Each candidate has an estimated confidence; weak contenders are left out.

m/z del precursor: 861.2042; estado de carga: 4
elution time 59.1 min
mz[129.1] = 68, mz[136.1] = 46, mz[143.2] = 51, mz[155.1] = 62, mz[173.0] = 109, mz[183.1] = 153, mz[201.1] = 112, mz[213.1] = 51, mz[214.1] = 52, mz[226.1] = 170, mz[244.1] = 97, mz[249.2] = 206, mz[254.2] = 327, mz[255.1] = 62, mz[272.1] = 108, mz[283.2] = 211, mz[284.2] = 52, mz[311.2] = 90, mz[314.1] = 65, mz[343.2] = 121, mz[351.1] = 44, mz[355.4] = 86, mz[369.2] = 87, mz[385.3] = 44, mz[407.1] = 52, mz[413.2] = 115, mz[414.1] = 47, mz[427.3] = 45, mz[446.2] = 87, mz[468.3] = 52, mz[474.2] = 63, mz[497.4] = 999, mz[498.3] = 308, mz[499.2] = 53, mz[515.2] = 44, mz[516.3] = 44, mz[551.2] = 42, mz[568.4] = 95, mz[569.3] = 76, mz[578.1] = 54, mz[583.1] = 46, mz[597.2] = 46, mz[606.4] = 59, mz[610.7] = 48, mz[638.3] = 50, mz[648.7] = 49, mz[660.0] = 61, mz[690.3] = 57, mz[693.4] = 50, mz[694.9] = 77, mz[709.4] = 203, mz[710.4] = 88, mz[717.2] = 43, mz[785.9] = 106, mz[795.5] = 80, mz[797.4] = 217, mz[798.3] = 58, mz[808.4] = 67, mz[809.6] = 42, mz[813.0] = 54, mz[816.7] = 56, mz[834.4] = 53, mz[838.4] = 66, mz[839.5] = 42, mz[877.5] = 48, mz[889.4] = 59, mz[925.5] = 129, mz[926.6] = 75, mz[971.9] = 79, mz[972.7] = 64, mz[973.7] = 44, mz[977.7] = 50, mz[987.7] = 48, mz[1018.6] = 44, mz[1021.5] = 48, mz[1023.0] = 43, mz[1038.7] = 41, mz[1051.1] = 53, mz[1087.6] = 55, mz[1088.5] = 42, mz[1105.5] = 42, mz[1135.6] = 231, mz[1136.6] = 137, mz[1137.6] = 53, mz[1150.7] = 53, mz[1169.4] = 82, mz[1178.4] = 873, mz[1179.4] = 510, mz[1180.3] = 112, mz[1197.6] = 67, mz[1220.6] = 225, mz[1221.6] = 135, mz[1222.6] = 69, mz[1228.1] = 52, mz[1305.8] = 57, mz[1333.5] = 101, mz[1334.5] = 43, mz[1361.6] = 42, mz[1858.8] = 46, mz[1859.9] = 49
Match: VTAVNEYGPGVPTDVPKPVLASDPLSEPDPPRK - probable
Elemental formula: C154H245N39O50; Theoretical neutral mass: 3440.7828 Da; Bonds covered: 11 of 32; From protein: Titin (TTN, Q8WZ42); Protein's organism: Homo sapiens; Measured neutral mass: 3440.788 Da; Stretches of unproven order: V1-T2, V4-Y7, P9-V11, P12-D23, P28-D29, P30-K33
Assigned peaks: 497.4 [y4] | 249.2 [y4++] | 709.4 [y6] | 355.4 [y6++] | 838.4 [y7] | 925.5 [y8] | 1038.7 [y9] | 1135.6 [y10] | 568.4 [y10++] | 1178.4 [y22++] | 785.9 [y22+++] | 1333.5 [y26++] | 201.1 [b2] | 272.1 [b3] | 834.4 [b8] | 1087.6 [b11] | 129.1 [y1-H2O] | 1169.4 [y22-H2O++] | 183.1 [b2-H2O] | 254.2 [b3-H2O] | 468.3 [b5-NH3] | 173.0 [a2] | 244.1 [a3] | 343.2 [a4] | 136.1 [imm(Y)] | 498.3 [y4 iso1] | 710.4 [y6 iso1] | 839.5 [y7 iso1] | 926.6 [y8 iso1] | 1088.5 [b11 iso1] | 1136.6 [y10 iso1]

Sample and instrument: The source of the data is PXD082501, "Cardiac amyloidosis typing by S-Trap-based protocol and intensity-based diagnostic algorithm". The sample comes from Homo sapiens. Sample details: material: endomyocardial biopsy, amyloid-rich microdissected area; clinical group: cardiac amyloidosis; extract: S-Trap tryptic digest. Proteins were cut into peptides with trypsin. Mass spectrometer Orbitrap Fusion, fragmentation HCD. Fragment masses are of low resolution, good to about 0.5 m/z.